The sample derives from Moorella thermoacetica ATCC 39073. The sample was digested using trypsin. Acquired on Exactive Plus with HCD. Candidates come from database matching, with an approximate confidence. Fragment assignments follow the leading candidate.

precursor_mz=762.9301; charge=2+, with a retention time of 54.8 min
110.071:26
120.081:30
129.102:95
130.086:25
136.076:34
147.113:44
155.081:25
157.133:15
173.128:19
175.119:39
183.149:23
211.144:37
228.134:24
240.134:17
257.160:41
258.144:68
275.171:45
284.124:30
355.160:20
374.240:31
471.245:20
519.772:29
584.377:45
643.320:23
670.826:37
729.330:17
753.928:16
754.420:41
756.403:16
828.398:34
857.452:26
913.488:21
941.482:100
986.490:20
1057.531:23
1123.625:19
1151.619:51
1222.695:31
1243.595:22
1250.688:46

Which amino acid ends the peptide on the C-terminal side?
Lysine, i.e. K.

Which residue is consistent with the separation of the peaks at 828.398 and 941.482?
Taking the difference yields 113.084, in agreement with leucine or isoleucine (L/I), residue mass 113.084.

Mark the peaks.
y1-H2O 129.10 | y1-NH3 130.09 | y1 147.11 | int. LP-CO 183.15 | int. LP 211.14 | int. VQ 228.13 | y2-H2O 257.16 | y2-NH3 258.14 | y2 275.17 | y3 374.24 | b3 471.25 | b8++ 519.77 | y5 584.38 | b5 729.33 | precursor-H2O++ 753.93 | precursor-NH3++ 754.42 | b6 828.40 | a7 913.49 | b7 941.48 | a9 1123.63 | b9 1151.62 | a10 1222.70 | b10 1250.69

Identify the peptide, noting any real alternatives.
QRWEEVLPLVQK
ID confidence: 0.98
Probable second peptide in the scan: LAPGEAETLAAYYR (2+), giving y1 175.12 | y5 643.32 | y6 756.40 | y7 857.45 | y8 986.49 | y9 1057.53 | y11 1243.60